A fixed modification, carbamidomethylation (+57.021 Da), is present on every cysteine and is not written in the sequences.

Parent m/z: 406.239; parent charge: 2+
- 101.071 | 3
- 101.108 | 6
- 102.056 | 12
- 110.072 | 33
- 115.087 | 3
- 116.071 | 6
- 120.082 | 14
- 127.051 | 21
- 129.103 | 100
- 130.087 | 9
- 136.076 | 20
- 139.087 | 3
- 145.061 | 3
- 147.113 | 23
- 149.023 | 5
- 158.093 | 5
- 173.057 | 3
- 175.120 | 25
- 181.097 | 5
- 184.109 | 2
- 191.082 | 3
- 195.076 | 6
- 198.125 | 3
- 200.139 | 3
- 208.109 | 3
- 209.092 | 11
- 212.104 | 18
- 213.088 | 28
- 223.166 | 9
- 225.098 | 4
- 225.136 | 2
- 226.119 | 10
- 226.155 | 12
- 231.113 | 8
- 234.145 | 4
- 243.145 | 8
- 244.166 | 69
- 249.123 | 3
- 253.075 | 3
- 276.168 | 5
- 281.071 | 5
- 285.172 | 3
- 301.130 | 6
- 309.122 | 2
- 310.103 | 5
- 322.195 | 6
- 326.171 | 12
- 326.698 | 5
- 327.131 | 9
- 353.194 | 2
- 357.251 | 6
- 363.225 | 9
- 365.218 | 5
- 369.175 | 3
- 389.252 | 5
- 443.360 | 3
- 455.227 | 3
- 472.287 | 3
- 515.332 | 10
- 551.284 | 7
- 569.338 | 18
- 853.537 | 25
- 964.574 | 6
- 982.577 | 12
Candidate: KNPDIPK (prob. 98%)
Elemental formula: C36H62N10O11
Calculated monoisotopic mass: 810.4600 Da
Matched intensity: 44%
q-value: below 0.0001
Residues the ladder does not order: K1-N2, P3-D4
Labelled peaks:
- 101.071 | 3 (?)
- 101.108 | 6 (a1)
- 102.056 | 12 (?)
- 110.072 | 33 (?)
- 115.087 | 3 (?)
- 116.071 | 6 (?)
- 120.082 | 14 (?)
- 127.051 | 21 (?)
- 129.103 | 100 (y1-H2O)
- 130.087 | 9 (y1-NH3)
- 136.076 | 20 (?)
- 139.087 | 3 (?)
- 145.061 | 3 (?)
- 147.113 | 23 (y1)
- 149.023 | 5 (?)
- 158.093 | 5 (?)
- 173.057 | 3 (?)
- 175.120 | 25 (?)
- 181.097 | 5 (?)
- 184.109 | 2 (?)
- 191.082 | 3 (?)
- 195.076 | 6 (?)
- 198.125 | 3 (?)
- 200.139 | 3 (?)
- 208.109 | 3 (?)
- 209.092 | 11 (?)
- 212.104 | 18 (?)
- 213.088 | 28 (?)
- 223.166 | 9 (?)
- 225.098 | 4 (?)
- 225.136 | 2 (b2-H2O)
- 226.119 | 10 (b2-NH3)
- 226.155 | 12 (y2-H2O)
- 231.113 | 8 (?)
- 234.145 | 4 (?)
- 243.145 | 8 (b2)
- 244.166 | 69 (y2)
- 249.123 | 3 (?)
- 253.075 | 3 (?)
- 276.168 | 5 (y5-H2O(2+))
- 281.071 | 5 (?)
- 285.172 | 3 (y5(2+))
- 301.130 | 6 (?)
- 309.122 | 2 (?)
- 310.103 | 5 (?)
- 322.195 | 6 (?)
- 326.171 | 12 (internal-PDI)
- 326.698 | 5 (?)
- 327.131 | 9 (internal-NPD)
- 353.194 | 2 (?)
- 357.251 | 6 (y3)
- 363.225 | 9 (?)
- 365.218 | 5 (?)
- 369.175 | 3 (?)
- 389.252 | 5 (?)
- 443.360 | 3 (?)
- 455.227 | 3 (b4)
- 472.287 | 3 (?)
- 515.332 | 10 (?)
- 551.284 | 7 (b5-NH3)
- 569.338 | 18 (y5)
- 853.537 | 25 (?)
- 964.574 | 6 (?)
- 982.577 | 12 (?)

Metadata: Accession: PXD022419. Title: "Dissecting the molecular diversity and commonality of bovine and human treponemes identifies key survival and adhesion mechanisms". Recorded for this sample: material: cell pellet. Proteolysis was carried out with trypsin. For these measurements the instrument was Q Exactive.